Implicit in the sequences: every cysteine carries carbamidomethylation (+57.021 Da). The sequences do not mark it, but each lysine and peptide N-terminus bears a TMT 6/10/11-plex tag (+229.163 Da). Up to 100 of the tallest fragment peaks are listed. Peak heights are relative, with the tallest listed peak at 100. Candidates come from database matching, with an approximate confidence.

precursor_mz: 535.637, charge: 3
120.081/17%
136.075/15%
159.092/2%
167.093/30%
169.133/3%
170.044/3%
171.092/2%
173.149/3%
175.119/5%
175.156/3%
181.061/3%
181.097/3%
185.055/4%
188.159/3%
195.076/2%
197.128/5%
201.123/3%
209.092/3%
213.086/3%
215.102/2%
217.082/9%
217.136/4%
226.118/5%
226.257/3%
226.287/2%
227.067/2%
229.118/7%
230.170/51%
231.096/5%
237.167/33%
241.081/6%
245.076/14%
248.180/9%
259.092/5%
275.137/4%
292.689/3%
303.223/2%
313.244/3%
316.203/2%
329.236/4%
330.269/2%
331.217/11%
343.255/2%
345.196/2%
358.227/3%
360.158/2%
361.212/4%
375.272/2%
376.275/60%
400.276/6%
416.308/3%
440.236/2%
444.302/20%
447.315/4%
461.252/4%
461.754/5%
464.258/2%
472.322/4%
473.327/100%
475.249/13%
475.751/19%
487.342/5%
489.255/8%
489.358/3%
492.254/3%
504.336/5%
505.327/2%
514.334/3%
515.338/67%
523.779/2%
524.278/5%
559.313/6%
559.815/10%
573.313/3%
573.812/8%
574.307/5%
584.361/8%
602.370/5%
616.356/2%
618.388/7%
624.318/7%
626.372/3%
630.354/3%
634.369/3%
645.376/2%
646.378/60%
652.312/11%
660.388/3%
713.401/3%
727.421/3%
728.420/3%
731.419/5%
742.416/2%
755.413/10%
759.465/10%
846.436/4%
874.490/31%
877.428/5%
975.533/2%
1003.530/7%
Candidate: TLAMLDEEPK
Confidence in the match: near certain
Molecular formula: C65[13C]8H123N13[15N]2O22S
Bonds covered: 9 of 9
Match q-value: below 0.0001
Organism: Homo sapiens
Observed mass: 1603.889 Da
Peaks accounted for: internal LD-CO = 201.123 | internal DE-CO = 217.082 | internal DE-H2O = 227.067 | internal LD = 229.118 | whole tag = 230.170 | internal EE-CO = 231.096 | y2(2+) = 237.167 | internal EE-H2O = 241.081 | internal DE = 245.076 | internal EE = 259.092 | a1 = 303.223 | b1 = 331.217 | internal MLD = 360.158 | y1 = 376.275 | a2 = 416.308 | b2 = 444.302 | y2 = 473.327 | a3 = 487.342 | b3 = 515.338 | y3-H2O = 584.361 | y3 = 602.370 | a4 = 618.388 | b4 = 646.378 | y4-H2O = 713.401 | y4 = 731.419 | b5 = 759.465 | y5 = 846.436 | b6 = 874.490 | a7 = 975.533 | b7 = 1003.530

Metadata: The specimen is from Homo sapiens. The sample: strain: SaOS-2; material: osteosarcoma cells; tmt mix: MST4 overexpression and empty vector control, three replicates each. The protein sample was treated with trypsin for digestion. Fragmentation was carried out by HCD, with Orbitrap Fusion as the instrument.